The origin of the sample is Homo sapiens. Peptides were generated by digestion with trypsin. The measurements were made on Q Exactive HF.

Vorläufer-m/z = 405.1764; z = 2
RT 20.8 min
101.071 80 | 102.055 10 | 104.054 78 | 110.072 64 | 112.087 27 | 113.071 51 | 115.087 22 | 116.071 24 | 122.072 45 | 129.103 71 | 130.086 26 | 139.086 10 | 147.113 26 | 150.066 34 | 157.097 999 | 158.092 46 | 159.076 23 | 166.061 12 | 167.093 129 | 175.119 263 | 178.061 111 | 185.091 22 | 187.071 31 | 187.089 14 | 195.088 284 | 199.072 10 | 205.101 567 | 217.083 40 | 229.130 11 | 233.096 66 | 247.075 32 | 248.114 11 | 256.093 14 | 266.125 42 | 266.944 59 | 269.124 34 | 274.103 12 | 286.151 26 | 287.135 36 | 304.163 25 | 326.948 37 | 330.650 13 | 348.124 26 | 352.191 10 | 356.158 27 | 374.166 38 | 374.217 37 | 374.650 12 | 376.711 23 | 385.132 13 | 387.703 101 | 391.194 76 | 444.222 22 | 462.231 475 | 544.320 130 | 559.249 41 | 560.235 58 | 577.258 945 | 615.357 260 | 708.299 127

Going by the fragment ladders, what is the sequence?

The neutral mass of the precursor (m/z 405.1764, 2+) is 808.338 Da.

y series, reading in from the C-terminus, initial value water plus a proton (19.018):
y1 175.119: +156.101 = R
y2 304.163: +129.044 = E
y3 391.194: +87.031 = S
y4 462.231: +71.037 = A
y5 577.258: +115.027 = D
y6 708.299: +131.041 = M
Last y -> MH+ (whole peptide): 101.05 = T

b ions in order from the N-terminus, measured from a proton (1.007):
b2 233.096: +232.089 = maybe M + T; order not shown
b3 348.124: +115.028 = D

Match: TMDASER, calculated mass 808.339 Da.

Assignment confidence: confident
Marked peaks:
102.06: immonium E
104.05: immonium M
112.09: immonium R-NH3
158.09: y1-NH3
159.08: int AS
175.12: y1
187.07: int DA
199.07: int SE-H2O
205.10: a2
217.08: int SE
233.10: b2
247.08: int MD
256.09: int DAS-H2O
274.10: int DAS
286.15: y2-H2O
287.14: y2-NH3
304.16: y2
348.12: b3
374.17: y3-NH3
391.19: y3
444.22: y4-H2O
462.23: y4
559.25: y5-H2O
560.24: y5-NH3
577.26: y5
708.30: y6